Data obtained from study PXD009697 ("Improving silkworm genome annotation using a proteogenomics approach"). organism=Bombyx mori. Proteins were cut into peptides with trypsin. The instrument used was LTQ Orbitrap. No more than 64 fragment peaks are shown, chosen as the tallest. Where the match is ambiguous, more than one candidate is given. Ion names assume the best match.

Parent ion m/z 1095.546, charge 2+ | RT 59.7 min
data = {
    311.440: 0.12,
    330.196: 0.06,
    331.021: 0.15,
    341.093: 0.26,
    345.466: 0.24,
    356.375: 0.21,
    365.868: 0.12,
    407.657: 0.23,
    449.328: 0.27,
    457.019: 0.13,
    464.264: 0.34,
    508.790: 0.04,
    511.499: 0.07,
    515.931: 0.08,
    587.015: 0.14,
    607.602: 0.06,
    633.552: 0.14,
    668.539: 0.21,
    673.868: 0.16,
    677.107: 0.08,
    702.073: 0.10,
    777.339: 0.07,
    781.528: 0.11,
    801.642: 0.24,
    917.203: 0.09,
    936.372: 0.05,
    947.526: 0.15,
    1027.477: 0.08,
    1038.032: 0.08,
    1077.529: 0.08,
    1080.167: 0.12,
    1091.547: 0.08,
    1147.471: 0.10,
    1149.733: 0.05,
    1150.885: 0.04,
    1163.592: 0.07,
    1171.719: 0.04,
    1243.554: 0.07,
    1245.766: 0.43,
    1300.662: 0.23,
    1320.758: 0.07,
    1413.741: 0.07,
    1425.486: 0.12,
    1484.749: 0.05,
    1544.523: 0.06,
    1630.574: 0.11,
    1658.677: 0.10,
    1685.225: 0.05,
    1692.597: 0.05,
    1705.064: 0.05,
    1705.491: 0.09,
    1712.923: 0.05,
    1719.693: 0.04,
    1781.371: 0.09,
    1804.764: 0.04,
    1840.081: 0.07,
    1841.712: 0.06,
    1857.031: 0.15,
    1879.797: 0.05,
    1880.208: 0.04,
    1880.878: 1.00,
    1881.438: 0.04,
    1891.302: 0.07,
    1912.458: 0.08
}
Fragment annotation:
b8	777.34
y9	947.53
b10	1027.48
y20²⁺	1038.03
y11	1163.59
b12	1243.55
y12	1300.66
y13	1413.74
Putative peptide: N(deam)AGAYVEAIHTDGGLLGIFDR [probable]
Formula: C97H148N26O32
Calculated monoisotopic mass: 2189.0753 Da
Share of listed intensity explained: 10%
Stretches of unproven order: A2-A8, T11-D12, G13-R21